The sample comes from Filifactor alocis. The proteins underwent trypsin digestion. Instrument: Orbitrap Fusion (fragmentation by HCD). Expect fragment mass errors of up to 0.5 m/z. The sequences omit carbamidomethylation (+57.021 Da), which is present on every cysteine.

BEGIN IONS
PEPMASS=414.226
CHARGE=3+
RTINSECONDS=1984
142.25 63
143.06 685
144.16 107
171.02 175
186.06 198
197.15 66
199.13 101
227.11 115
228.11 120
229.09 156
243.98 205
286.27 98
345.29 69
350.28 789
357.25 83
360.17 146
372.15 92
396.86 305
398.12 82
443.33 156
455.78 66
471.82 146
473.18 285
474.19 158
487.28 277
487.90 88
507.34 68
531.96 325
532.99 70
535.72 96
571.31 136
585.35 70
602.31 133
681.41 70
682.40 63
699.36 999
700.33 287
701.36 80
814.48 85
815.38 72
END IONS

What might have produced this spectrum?
1. GLGAGADPEIGRK	99%

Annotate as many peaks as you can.
  699.36 y6
  350.28 y6²⁺
  143.06 a2
  700.33 y6 M+1
  473.18 y4
  171.02 b2
  443.33 y8²⁺
  471.82 y9²⁺
  360.17 y3
  602.31 y5
  228.11 b3
  535.72 y11²⁺
  814.48 y7
  681.41 y6-H2O
  585.35 y5-NH3
  507.34 y10²⁺

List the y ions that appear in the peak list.
y3, y4, y5, y6, y7, y8, y9, y10 and y11.

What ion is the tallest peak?
m/z 699.36 corresponds to y6, i.e. the last 6 residues (PEIGRK), charge 1+.

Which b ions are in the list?
b2 and b3.